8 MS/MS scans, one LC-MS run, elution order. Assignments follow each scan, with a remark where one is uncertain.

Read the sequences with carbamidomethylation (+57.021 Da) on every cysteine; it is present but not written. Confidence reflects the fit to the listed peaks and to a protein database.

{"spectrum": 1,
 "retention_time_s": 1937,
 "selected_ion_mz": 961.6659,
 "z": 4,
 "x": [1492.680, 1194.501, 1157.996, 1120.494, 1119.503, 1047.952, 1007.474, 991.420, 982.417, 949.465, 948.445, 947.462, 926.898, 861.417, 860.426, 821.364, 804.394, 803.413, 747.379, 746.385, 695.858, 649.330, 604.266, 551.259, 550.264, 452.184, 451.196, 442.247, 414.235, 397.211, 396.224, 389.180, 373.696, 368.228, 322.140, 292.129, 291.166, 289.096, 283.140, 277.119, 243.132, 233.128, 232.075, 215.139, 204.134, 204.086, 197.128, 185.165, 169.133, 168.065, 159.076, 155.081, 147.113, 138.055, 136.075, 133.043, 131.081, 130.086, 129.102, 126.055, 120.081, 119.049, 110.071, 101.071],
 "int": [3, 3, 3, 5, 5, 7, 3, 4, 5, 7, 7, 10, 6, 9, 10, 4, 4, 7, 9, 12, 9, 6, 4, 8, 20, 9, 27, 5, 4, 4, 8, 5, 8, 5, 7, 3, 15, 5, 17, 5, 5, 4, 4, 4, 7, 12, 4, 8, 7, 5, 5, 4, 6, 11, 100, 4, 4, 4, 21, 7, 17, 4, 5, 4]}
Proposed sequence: SAYPGQITSNMFCAGYLEGGKDSCQ[Deamidated]GDSGGPVVCSGK picked at isotope +1 (75%) or SAYPGQITSN[Deamidated]MFCAGYLEGGKDSCQ[Deamidated]GDSGGPVVCSGK (10%) or none of these (15%)
Annotation (best match): [(147.11, "y1"), (204.13, "y2"), (291.17, "y3"), (451.20, "y4"), (550.26, "y5"), (649.33, "y6"), (746.39, "y7"), (373.70, "y7++"), (803.41, "y8"), (860.43, "y9"), (947.46, "y10"), (1119.50, "y12"), (926.90, "y19++"), (991.42, "y20++"), (1047.95, "y21++"), (1158.00, "y23++"), (159.08, "b2"), (322.14, "b3"), (604.27, "b6"), (129.10, "y1-H2O"), (130.09, "y1-NH3"), (551.26, "y12-H2O++"), (982.42, "y20-H2O++"), (131.08, "a2"), (155.08, "internal PG"), (169.13, "internal PV-CO"), (197.13, "internal PV"), (215.14, "internal IT"), (232.08, "internal CA"), (243.13, "internal LE"), (283.14, "internal PGQ"), (289.10, "internal CAG"), (292.13, "internal AGY"), (389.18, "internal AYPG"), (396.22, "internal PGQI"), (101.07, "imm(Q)"), (120.08, "imm(F)"), (133.04, "imm(C(cam))"), (136.08, "imm(Y)")]

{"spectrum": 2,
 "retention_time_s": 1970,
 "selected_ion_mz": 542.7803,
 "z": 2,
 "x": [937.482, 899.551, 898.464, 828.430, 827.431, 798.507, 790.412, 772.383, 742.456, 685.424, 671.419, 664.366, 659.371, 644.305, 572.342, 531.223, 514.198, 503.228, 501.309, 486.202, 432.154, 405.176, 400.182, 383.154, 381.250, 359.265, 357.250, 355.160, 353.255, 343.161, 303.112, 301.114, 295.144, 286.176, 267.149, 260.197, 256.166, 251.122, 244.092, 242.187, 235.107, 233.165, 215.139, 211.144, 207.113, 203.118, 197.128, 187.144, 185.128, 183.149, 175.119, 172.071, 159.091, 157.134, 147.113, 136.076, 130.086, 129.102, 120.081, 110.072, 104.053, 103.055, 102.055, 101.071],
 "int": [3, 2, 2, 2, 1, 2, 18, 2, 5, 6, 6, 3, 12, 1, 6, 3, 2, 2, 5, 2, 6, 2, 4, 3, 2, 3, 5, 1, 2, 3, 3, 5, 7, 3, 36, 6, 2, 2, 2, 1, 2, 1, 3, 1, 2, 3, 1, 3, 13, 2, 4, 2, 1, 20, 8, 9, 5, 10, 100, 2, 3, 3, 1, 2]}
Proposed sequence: FFMGNQ[Deamidated]VLK (65%) or FFMGN[Deamidated]QVLK (30%)
Annotation (best match): [(147.11, "y1"), (260.20, "y2"), (359.27, "y3"), (659.37, "y6"), (790.41, "y7"), (937.48, "y8"), (295.14, "b2"), (129.10, "y1-H2O"), (130.09, "y1-NH3"), (242.19, "y2-H2O"), (267.15, "a2"), (172.07, "internal GN"), (244.09, "internal NQ[Deamidated]"), (301.11, "internal GNQ[Deamidated]"), (303.11, "internal MGN"), (343.16, "internal NQ[Deamidated]V"), (400.18, "internal GNQ[Deamidated]V"), (432.15, "internal MGNQ[Deamidated]"), (104.05, "imm(M)"), (120.08, "imm(F)")]

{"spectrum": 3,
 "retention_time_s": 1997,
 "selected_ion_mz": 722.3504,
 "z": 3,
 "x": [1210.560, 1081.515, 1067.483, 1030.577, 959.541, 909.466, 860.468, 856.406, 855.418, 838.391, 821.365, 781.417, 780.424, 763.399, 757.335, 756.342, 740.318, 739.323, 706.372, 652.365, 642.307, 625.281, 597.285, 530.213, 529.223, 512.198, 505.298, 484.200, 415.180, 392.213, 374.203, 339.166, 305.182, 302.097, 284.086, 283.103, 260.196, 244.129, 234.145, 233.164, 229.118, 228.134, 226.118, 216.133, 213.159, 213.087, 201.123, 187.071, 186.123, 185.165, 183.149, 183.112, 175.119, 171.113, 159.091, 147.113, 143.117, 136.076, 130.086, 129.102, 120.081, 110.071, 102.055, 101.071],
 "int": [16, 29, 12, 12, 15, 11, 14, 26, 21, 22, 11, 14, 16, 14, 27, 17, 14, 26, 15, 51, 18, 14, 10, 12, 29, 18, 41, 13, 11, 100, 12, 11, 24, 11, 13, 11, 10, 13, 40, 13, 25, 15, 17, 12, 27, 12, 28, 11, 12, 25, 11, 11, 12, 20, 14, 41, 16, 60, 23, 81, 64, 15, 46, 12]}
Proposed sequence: LGEDNINVVEGN[Deamidated]EQFISASK picked at isotope +1 (65%) or LGEDNIN[Deamidated]VVEGN[Deamidated]EQFISASK (20%)
Annotation (best match): [(147.11, "y1"), (234.15, "y2"), (305.18, "y3"), (392.21, "y4"), (505.30, "y5"), (652.37, "y6"), (780.42, "y7"), (909.47, "y8"), (1081.52, "y10"), (1210.56, "y11"), (171.11, "b2"), (415.18, "b4"), (529.22, "b5"), (642.31, "b6"), (855.42, "b8"), (129.10, "y1-H2O"), (130.09, "y1-NH3"), (216.13, "y2-H2O"), (374.20, "y4-H2O"), (763.40, "y7-NH3"), (512.20, "b5-NH3"), (625.28, "b6-NH3"), (739.32, "b7-NH3"), (838.39, "b8-NH3"), (143.12, "a2"), (183.11, "internal IS-H2O"), (187.07, "internal GE"), (201.12, "internal IS"), (228.13, "internal NI"), (229.12, "internal VE"), (284.09, "internal GED-H2O"), (302.10, "internal GED"), (101.07, "imm(Q)"), (102.06, "imm(E)"), (120.08, "imm(F)")]

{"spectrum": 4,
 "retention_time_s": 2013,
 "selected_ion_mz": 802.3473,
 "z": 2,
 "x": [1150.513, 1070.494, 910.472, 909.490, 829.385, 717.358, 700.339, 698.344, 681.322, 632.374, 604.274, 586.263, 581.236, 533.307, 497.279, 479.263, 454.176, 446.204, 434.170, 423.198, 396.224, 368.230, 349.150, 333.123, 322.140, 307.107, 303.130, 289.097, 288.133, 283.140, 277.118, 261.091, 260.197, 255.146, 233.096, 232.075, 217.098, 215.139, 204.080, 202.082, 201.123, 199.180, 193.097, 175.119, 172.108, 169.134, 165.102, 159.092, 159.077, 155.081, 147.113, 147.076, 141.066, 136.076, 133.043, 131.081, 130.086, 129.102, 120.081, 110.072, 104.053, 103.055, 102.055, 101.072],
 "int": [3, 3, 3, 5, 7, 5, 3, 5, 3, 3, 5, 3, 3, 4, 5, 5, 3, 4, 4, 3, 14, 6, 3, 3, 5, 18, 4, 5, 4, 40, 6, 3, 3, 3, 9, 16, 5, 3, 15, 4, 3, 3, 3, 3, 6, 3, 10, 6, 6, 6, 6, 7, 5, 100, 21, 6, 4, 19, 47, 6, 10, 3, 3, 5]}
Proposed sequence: SAYPGQITSNMFCAG (95%)
Formula: C68H102N18O23S2
Share of listed intensity explained: 69%
Annotation: [(147.08, "y2"), (307.11, "y3"), (454.18, "y4"), (159.08, "b2"), (322.14, "b3"), (604.27, "b6"), (717.36, "b7"), (1150.51, "b11"), (289.10, "y3-H2O"), (141.07, "b2-H2O"), (586.26, "b6-H2O"), (131.08, "a2"), (155.08, "internal PG"), (202.08, "internal SN"), (204.08, "internal CA-CO"), (215.14, "internal IT"), (232.08, "internal CA"), (283.14, "internal PGQ"), (303.13, "internal TSN"), (333.12, "internal SNM"), (396.22, "internal PGQI"), (434.17, "internal TSNM"), (446.20, "internal YPGQ"), (101.07, "imm(Q)"), (104.05, "imm(M)"), (120.08, "imm(F)"), (133.04, "imm(C(cam))"), (136.08, "imm(Y)")]

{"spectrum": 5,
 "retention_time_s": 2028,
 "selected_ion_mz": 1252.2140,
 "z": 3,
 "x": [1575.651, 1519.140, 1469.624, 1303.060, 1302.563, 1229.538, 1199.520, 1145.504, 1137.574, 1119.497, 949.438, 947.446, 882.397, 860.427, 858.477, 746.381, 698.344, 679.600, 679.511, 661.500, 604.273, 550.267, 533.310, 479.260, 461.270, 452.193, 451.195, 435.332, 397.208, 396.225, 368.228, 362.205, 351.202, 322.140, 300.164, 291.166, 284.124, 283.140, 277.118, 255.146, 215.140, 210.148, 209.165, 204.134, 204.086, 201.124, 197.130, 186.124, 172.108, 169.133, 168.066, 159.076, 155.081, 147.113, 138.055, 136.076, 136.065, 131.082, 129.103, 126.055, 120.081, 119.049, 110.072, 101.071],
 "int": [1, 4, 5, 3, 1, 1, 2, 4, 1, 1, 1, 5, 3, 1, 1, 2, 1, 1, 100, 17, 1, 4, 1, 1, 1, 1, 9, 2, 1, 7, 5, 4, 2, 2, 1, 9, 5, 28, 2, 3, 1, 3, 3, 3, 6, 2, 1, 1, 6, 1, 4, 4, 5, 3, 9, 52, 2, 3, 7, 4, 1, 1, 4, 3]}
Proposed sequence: AYPGQITSNMFCAGYLEGGKDSCQGDSGGPVVCSGK (90%)
Formula: C156H240N44O56S4
Share of listed intensity explained: 37%
Annotation: [(147.11, "y1"), (204.13, "y2"), (291.17, "y3"), (451.20, "y4"), (550.27, "y5"), (746.38, "y7"), (860.43, "y9"), (947.45, "y10"), (1119.50, "y12"), (129.10, "y1-H2O"), (186.12, "y2-H2O"), (1229.54, "y13-H2O"), (283.14, "internal PGQ"), (396.23, "internal PGQI"), (101.07, "imm(Q)"), (120.08, "imm(F)"), (136.08, "imm(Y)")]

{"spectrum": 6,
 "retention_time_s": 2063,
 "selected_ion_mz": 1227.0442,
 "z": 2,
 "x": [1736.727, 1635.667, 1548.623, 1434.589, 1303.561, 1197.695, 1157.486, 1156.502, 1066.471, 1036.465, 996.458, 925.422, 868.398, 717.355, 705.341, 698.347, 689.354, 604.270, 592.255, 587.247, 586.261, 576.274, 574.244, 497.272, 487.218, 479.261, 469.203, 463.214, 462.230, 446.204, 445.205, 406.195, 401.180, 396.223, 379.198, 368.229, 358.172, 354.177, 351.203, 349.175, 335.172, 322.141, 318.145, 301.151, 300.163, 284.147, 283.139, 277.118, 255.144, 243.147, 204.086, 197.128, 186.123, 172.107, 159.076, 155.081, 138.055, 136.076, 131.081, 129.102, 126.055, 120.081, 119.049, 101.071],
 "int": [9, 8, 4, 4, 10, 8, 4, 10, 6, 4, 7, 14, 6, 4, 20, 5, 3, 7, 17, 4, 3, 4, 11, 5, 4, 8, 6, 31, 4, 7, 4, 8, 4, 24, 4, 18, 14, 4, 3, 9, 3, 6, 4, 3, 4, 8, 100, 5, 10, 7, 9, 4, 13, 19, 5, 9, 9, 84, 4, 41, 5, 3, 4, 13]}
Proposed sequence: SAYPGQITSNMFCAGYLEGGKDS (99%)
Formula: C105H157N27O37S2
Share of listed intensity explained: 72%
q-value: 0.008
Annotation: [(349.18, "y3"), (406.20, "y4"), (463.21, "y5"), (592.26, "y6"), (705.34, "y7"), (868.40, "y8"), (925.42, "y9"), (996.46, "y10"), (1156.50, "y11"), (1303.56, "y12"), (1434.59, "y13"), (1548.62, "y14"), (1635.67, "y15"), (1736.73, "y16"), (1066.47, "y20++"), (159.08, "b2"), (322.14, "b3"), (604.27, "b6"), (717.36, "b7"), (445.21, "y5-H2O"), (574.24, "y6-H2O"), (401.18, "b4-H2O"), (586.26, "b6-H2O"), (587.25, "b6-NH3"), (131.08, "a2"), (576.27, "a6"), (155.08, "internal PG"), (186.12, "internal GK"), (243.15, "internal GGK"), (283.14, "internal PGQ"), (301.15, "internal GKD"), (318.15, "internal YPG"), (358.17, "internal GGKD"), (396.22, "internal PGQI"), (446.20, "internal YPGQ"), (497.27, "internal PGQIT"), (101.07, "imm(Q)"), (120.08, "imm(F)"), (136.08, "imm(Y)")]

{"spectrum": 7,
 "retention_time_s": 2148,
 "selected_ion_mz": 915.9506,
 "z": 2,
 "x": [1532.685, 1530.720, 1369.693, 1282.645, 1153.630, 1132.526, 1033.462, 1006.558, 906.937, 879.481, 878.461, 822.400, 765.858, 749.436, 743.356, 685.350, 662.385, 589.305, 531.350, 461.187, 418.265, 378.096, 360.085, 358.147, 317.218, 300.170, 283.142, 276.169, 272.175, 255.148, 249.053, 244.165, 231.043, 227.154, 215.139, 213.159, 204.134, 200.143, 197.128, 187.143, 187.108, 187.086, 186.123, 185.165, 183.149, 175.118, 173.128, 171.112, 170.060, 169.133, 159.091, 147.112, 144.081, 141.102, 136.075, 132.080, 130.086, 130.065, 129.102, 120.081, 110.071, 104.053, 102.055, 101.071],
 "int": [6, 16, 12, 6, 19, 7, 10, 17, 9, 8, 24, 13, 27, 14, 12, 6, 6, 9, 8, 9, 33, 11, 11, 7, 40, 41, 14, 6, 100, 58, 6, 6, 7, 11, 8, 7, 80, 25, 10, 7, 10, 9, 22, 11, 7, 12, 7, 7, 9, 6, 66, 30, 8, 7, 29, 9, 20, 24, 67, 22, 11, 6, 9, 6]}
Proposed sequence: WLCSEFKESMLTLGK picked at isotope +2 (99%)
Formula: C82H129N19O24S2
Share of listed intensity explained: 59%
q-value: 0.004
Annotation: [(147.11, "y1"), (204.13, "y2"), (317.22, "y3"), (418.27, "y4"), (531.35, "y5"), (662.39, "y6"), (878.46, "y8"), (1006.56, "y9"), (1153.63, "y10"), (1369.69, "y12"), (685.35, "y12++"), (300.17, "b2"), (129.10, "y1-H2O"), (130.09, "y1-NH3"), (186.12, "y2-H2O"), (187.11, "y2-NH3"), (272.18, "a2"), (171.11, "internal LG"), (187.14, "internal LT-CO"), (197.13, "internal LT-H2O"), (215.14, "internal LT"), (276.17, "internal FK"), (102.06, "imm(E)"), (104.05, "imm(M)"), (120.08, "imm(F)"), (159.09, "imm(W)")]

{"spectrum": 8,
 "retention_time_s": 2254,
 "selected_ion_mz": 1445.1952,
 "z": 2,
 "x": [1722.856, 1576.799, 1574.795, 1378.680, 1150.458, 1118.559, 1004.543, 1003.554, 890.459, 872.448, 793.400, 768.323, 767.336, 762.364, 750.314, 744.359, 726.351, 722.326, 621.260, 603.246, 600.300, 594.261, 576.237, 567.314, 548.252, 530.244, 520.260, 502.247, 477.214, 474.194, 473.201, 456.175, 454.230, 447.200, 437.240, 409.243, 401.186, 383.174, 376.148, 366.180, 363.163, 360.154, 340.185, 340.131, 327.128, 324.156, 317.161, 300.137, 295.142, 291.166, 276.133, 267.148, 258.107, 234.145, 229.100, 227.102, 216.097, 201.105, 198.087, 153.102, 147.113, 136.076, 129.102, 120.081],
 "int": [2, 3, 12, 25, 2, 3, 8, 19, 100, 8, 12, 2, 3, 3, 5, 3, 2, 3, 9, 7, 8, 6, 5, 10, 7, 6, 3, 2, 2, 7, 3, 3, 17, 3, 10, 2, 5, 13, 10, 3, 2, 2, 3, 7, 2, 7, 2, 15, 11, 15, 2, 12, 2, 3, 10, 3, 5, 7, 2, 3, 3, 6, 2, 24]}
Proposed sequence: FFAGSQEPMATFPVPYDLPPELYGSK picked at isotope +1 (90%) or FFAGSQ[Deamidated]EPMATFPVPYDLPPELYGSK (10%)
Formula: C137H194N28O39S
Share of listed intensity explained: 78%
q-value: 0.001
Annotation (best match): [(147.11, "y1"), (234.15, "y2"), (291.17, "y3"), (454.23, "y4"), (567.31, "y5"), (793.40, "y7"), (890.46, "y8"), (1003.55, "y9"), (1118.56, "y10"), (1378.68, "y12"), (1574.80, "y14"), (295.14, "b2"), (366.18, "b3"), (767.34, "b7"), (129.10, "y1-H2O"), (872.45, "y8-H2O"), (621.26, "b6-NH3"), (750.31, "b7-NH3"), (267.15, "a2"), (198.09, "internal SQ-H2O"), (201.11, "internal PM-CO"), (216.10, "internal SQ"), (227.10, "internal EP"), (229.10, "internal PM"), (258.11, "internal QE"), (276.13, "internal FAG"), (300.14, "internal PMA"), (324.16, "internal PPE"), (340.19, "internal PEL"), (363.16, "internal FAGS"), (376.15, "internal PYD"), (401.19, "internal PMAT"), (437.24, "internal LPPE"), (548.25, "internal PMATF"), (600.30, "internal PPELY"), (120.08, "imm(F)"), (136.08, "imm(Y)")]

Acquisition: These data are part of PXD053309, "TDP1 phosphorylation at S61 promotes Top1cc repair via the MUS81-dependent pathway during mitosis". Derived from Homo sapiens. Proteolysis was carried out with trypsin. Instrument: Q Exactive, HCD.